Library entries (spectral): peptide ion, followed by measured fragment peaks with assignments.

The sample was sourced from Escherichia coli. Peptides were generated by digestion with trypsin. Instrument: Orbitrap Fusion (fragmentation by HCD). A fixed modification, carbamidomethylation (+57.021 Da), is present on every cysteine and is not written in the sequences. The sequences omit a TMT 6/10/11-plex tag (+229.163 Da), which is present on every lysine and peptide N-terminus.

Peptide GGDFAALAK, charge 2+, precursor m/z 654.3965
120.0806 <8> <immonium F>
136.0755 <6>
159.1392 <3>
176.1657 <5>
188.1657 <5>
230.1762 <39>
248.1868 <4>
283.1439 <5>
287.1977 <4> <b1>
344.2191 <3> <b2>
376.2817 <26> <y1>
387.2613 <3>
426.1657 <6>
447.3187 <19> <y2>
459.2460 <44> <b3>
473.3346 <4>
523.3502 <4>
560.4027 <13> <y3>
606.3146 <13> <b4>
624.3978 <3>
631.4398 <12> <y4>
645.3904 <6> <parent-H2O 2+>
649.3566 <5> <a5>
677.3513 <21> <b5>
702.4767 <8> <y5>
711.4294 <8>
720.3936 <5> <a6>
748.3882 <30> <b6>
778.3985 <3>
833.4775 <4> <a7>
849.5447 <19> <y6>
861.4720 <22> <b7>
932.5088 <14> <b8>
950.5192 <5>
991.5196 <3>
1021.5927 <3> <y8>
1078.6146 <9>
1131.6405 <4>
1132.6265 <5>
1149.6509 <100>
Reliability: 0.99

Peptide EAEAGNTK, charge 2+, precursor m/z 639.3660
124.3976 <3>
124.4015 <2>
159.1392 <2>
176.1657 <5>
188.1657 <3>
230.1763 <29>
331.2241 <9> <a1>
359.2190 <18> <b1>
376.2819 <10> <y1>
402.2612 <4> <a2>
430.2561 <10> <b2>
477.3297 <7> <y2>
490.2621 <2>
531.3038 <5> <a3>
559.2987 <18> <b3>
561.2990 <2>
591.3727 <4> <y3>
602.3406 <2> <a4>
617.3519 <5>
630.3340 <6> <b4>
630.3619 <5> <parent-H2O 2+>
630.8522 <7> <parent-NH3 2+>
648.3937 <11> <y4>
687.3572 <5> <b5>
690.3414 <2>
719.4310 <14> <y5>
761.3787 <2>
773.4050 <2> <a6>
801.3997 <8> <b6>
848.4730 <7> <y6>
874.4525 <2> <a7>
902.4479 <4> <b7>
919.5100 <15> <y7>
920.4574 <5>
961.4578 <3>
1048.5522 <9>
1075.5641 <2>
1101.5793 <7>
1102.5635 <12>
1119.5883 <100>
Reliability: 0.99

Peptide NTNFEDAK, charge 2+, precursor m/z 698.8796
142.0861 <8>
176.1658 <9>
185.0919 <8>
189.0867 <9>
199.0711 <8>
230.1134 <6>
230.1763 <47>
257.1130 <11>
282.1083 <6>
340.1501 <11>
344.2192 <18> <b1>
376.2818 <37> <y1>
423.1873 <8>
441.1979 <11>
445.2670 <8> <b2>
447.3189 <52> <y2>
505.3245 <13>
559.3099 <12> <b3>
562.3460 <12> <y3>
606.3723 <15>
689.8778 <11> <parent-H2O 2+>
690.3705 <31> <parent-NH3 2+>
691.3881 <9> <y4>
706.3778 <7> <b4>
707.4194 <14>
708.4224 <17>
808.4668 <11>
809.4701 <19>
835.4207 <11> <b5>
838.4563 <9> <y5>
937.5280 <6>
938.5305 <7>
950.4468 <39> <b6>
952.4988 <8> <y6>
1021.4845 <7> <b7>
1053.5461 <11> <y7>
1167.5889 <11>
1220.6157 <7>
1221.6005 <18>
1238.6260 <100>
Reliability: 0.99

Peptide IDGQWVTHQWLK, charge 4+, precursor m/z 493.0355
110.0711 <18> <immonium H>
120.0806 <7>
132.0805 <8>
133.0857 <26>
159.0914 <78> <immonium W>
169.0968 <9>
170.0596 <7>
177.1117 <7>
181.6090 <17>
195.0872 <9>
230.1761 <36>
239.1134 <36> <TH internal>
249.0977 <7>
266.1244 <14> <HQ internal>
270.1232 <7>
315.2652 <12> <a1>
343.2600 <23> <b1>
367.1719 <19> <THQ internal>
376.2814 <100> <y1>
392.7157 <18>
393.2496 <7>
443.2866 <7>
453.2659 <12>
458.2866 <47> <b2>
470.7844 <23> <y5 2+>
489.3651 <53> <y2>
512.7961 <7> <y6-NH3 2+>
515.3080 <36> <b3>
521.3083 <14> <y6 2+>
532.3345 <70>
570.8424 <13> <y7 2+>
615.3714 <26> <a4>
643.3660 <61> <b4>
652.3188 <9>
663.8820 <9> <y8 2+>
675.4438 <55> <y3>
784.4239 <7>
786.4760 <15> <y4-NH3>
803.5021 <42> <y4>
829.4453 <12> <b5>
Reliability: 0.99

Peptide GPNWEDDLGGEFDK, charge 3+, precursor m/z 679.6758
110.0710 <8>
120.0805 <17> <immonium F>
159.0913 <14> <immonium W>
176.1656 <7>
181.6087 <18>
187.0709 <7> <GE internal>
201.1229 <5>
230.1761 <50>
244.0925 <7> <GGE internal>
248.1868 <7>
287.1975 <8> <b1>
319.6917 <5> <y3 2+>
320.1791 <5>
333.6843 <7>
334.1764 <8>
376.2815 <77> <y1>
398.6976 <6>
487.2773 <10>
490.3246 <5>
491.3084 <58> <y2>
498.2932 <38> <b3>
513.7246 <6>
580.3532 <9>
586.4180 <8>
638.3765 <57> <y3>
653.3871 <7>
656.3768 <14> <a4>
684.3697 <29> <b4>
753.4399 <5>
767.4185 <9> <y4>
776.4929 <9>
813.4148 <17> <b5>
824.4403 <19> <y5>
881.4616 <44> <y6>
928.4408 <13> <b6>
940.5602 <14>
1025.4565 <7> <b7-H2O>
1043.4677 <100> <b7>
1156.5520 <9> <b8>
1213.5746 <5> <b9>
Reliability: 0.99